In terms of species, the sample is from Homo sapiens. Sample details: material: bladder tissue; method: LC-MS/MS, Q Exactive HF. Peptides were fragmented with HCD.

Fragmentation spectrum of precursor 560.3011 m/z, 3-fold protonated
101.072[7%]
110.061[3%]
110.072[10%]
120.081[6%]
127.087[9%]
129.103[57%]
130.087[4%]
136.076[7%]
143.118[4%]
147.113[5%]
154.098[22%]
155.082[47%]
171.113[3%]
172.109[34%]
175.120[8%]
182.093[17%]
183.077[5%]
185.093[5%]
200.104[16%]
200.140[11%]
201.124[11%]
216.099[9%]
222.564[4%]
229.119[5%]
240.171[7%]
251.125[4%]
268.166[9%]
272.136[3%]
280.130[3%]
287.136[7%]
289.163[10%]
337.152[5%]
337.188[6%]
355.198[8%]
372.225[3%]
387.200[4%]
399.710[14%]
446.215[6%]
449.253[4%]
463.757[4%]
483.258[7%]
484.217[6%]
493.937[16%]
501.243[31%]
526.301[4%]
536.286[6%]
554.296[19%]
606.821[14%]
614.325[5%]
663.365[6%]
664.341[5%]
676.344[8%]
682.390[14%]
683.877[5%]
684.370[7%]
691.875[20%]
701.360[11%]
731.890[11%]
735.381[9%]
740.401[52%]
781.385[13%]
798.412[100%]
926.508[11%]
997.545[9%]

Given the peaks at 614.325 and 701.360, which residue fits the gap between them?
Here the gap is 87.035, a match for serine (S) with its residue mass of 87.032.

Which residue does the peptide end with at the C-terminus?
N, that is, asparagine.

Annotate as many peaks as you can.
{"289.163": "y_2 +RN", "501.243": "y_4 +PD", "251.125": "y_4^2", "614.325": "y_5 +L", "701.360": "y_6 +S", "798.412": "y_7 +P", "399.710": "y_7^2", "926.508": "y_8 +K", "463.757": "y_8^2", "997.545": "y_9 +A", "606.821": "y_11^2 +SQ", "663.365": "y_12^2 +L", "691.875": "y_13^2 +G", "740.401": "y_14^2 +P", "493.937": "y_14^3", "200.104": "b_2 +QA", "554.296": "b_6", "272.136": "y_2-17", "484.217": "y_4-17", "781.385": "y_7-17", "731.890": "y_14-17^2", "182.093": "b_2-18", "183.077": "b_2-17", "280.130": "b_3-17", "337.152": "b_4-17", "449.253": "b_5-18", "536.286": "b_6-18", "664.341": "b_7-18", "735.381": "b_8-18", "101.072": "a_1", "172.109": "a_2", "526.301": "a_6", "127.087": "int. PG-28", "143.118": "int. GL-28", "155.082": "int. PG", "171.113": "int. GL", "185.093": "int. PS", "200.140": "int. AK", "201.124": "int. LS", "216.099": "int. SQ", "268.166": "int. PGL", "287.136": "int. SQA", "355.198": "int. PGLS", "483.258": "int. PGLSQ"}

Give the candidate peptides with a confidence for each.
QAPGLSQAKPSLPDRN
Conf.: high, 99%